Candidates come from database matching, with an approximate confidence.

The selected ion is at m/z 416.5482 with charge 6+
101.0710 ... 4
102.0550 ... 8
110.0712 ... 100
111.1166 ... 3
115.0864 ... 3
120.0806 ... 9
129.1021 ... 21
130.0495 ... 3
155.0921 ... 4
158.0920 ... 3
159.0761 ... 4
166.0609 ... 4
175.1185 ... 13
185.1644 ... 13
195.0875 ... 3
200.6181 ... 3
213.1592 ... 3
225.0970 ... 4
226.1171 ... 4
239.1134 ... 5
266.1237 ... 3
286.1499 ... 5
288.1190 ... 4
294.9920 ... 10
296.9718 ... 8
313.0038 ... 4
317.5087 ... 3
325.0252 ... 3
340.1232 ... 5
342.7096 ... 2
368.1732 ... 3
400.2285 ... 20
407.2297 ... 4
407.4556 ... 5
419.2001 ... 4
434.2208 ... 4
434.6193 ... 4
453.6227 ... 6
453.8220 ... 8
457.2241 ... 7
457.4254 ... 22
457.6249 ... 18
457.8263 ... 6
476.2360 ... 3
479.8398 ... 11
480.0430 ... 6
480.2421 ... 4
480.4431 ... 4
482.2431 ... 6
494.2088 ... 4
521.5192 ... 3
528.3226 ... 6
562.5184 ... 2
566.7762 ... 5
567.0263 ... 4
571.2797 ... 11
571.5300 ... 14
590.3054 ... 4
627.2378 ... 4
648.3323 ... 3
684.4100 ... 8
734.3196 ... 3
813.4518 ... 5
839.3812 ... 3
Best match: VIDSHTGEVLHQGNGHEGVKPQR, 90%
Modifications: none
Calculated monoisotopic mass: 2493.2473 Da
Mass error: -0.7 ppm
Explained intensity: 49%
Bond coverage: 9 of 22
Observed mass: 2493.246 Da
Order taken from the database: V1-I2, D3-H5, T6-E8, V9-G15, G18-V19, P21-Q22
Peak labels: 110.0712 immonium H, 400.2285 y3, 185.1644 a2, 175.1185 y1, 102.0550 immonium E, 684.4100 y6, 528.3226 y4, 340.1232 internal-DSH, 286.1499 y2-NH3, 813.4518 y7, 239.1134 internal-HT, 407.2297 y7++, 159.0761 internal-TG, 225.0970 internal-SH, 226.1171 internal-PQ, 288.1190 internal-TGE, 101.0710 immonium Q, 200.6181 y3++, 648.3323 y18+++, 158.0920 y1-NH3, 266.1237 internal-HQ, 213.1592 b2, 195.0875 internal-GH, 839.3812 b8, 317.5087 y8+++, 342.7096 y6++

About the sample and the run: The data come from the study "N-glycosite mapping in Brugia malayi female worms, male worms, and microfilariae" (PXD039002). The material is from Brugia malayi. Sample details: material: whole worms; time: adult male; treatment: PNGase F deglycosylation in 18O water; extract: total tryptic peptides (no enrichment). Digestion protease: trypsin. The experiment used Q Exactive as its mass spectrometer.